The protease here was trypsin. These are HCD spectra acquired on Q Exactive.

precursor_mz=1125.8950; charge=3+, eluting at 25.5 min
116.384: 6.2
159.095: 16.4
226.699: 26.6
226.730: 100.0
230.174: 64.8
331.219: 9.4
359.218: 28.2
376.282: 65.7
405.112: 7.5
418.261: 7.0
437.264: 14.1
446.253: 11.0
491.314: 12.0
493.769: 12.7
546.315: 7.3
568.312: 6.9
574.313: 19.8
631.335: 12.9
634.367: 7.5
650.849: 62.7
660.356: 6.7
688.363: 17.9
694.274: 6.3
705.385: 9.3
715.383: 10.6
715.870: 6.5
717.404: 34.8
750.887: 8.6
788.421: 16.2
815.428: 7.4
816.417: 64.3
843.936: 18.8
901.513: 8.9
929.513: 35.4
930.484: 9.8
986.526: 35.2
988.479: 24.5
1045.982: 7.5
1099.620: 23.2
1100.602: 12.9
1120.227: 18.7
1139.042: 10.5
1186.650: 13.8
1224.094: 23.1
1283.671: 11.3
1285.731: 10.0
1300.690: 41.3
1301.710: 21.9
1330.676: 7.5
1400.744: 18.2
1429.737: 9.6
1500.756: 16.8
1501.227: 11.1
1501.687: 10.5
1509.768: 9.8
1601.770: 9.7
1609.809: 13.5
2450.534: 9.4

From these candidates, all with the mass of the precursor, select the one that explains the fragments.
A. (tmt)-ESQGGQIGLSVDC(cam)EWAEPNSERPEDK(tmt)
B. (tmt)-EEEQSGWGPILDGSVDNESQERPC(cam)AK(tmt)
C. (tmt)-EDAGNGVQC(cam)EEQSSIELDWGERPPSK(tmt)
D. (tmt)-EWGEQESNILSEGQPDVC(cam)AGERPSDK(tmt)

Answer: A

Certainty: almost certain
Identified fragments:
376.282 → y(1) +K(tmt)
491.314 → y(2) +D
717.404 → y(4) +PE
437.264 → y(5)^2 +R
1300.690 → y(9)
650.849 → y(9)^2
1429.737 → y(10) +E
715.383 → y(10)^2
1500.756 → y(11) +A
750.887 → y(11)^2
843.936 → y(12)^2 +W
988.479 → y(14)^2 +C(cam)E
1045.982 → y(15)^2 +D
1139.042 → y(17)^2 +SV
1224.094 → y(19)^2 +GL
359.218 → b(1) +(tmt)-E
446.253 → b(2) +S
574.313 → b(3) +Q
631.335 → b(4) +G
688.363 → b(5) +G
816.417 → b(6) +Q
929.513 → b(7) +I
986.526 → b(8) +G
1099.620 → b(9) +L
1186.650 → b(10) +S
1285.731 → b(11) +V
1400.744 → b(12) +D
1283.671 → y(9)-NH3
331.219 → a(1)
418.261 → a(2)
546.315 → a(3)
660.356 → a(5)
788.421 → a(6)
901.513 → a(7)
1120.227 → p-NH3^3
405.112 → int DC(cam)E
159.095 → imm. W
230.174 → cleaved tag
1301.710 → y(9) M+1